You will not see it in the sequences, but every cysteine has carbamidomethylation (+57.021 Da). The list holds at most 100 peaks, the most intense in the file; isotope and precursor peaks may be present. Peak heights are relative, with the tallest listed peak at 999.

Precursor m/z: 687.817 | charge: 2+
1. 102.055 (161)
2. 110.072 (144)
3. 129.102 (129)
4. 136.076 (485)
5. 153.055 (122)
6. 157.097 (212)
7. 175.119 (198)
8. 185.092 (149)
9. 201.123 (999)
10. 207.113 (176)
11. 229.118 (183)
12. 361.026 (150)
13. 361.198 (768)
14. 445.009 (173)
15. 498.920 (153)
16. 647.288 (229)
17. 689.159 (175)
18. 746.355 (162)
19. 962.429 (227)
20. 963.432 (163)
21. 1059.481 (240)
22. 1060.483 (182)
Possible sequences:
1) DISPSEVNGDWR (prob. 99%)
PTMs: none | Cleavages seen: 7 of 11 | Source protein: Odorant-binding protein (Obp1f, P08937) | Protein positions: 22-33 | Organism: Rattus norvegicus | Precursor neutral mass: 1373.619 Da | Peptide ends: one end was not made by the enzyme
Peak labels: 102.055 Imm-E, 157.097 internal-SP-CO, 175.119 y1, 185.092 internal-SP, 201.123 a2, 229.118 b2, 361.198 y2, 647.288 y5, 746.355 y6, 962.429 y8, 963.432 y8 iso1, 1059.481 y9, 1060.483 y9 iso1

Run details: The sample derives from Rattus norvegicus. The study defines the protein composition of scent marks deposited by female rats and compares it with voided urine and clitoral gland extracts to identify the tissue origin of scent proteins. Samples come from Brown Norway and Wistar Han laboratory females and from wild-caught females, and were analysed by label-free quantitative proteomics. Sample conditions: method: nanoLC-MS/MS, data-dependent acquisition, label-free. Peptides were generated by digestion with trypsin.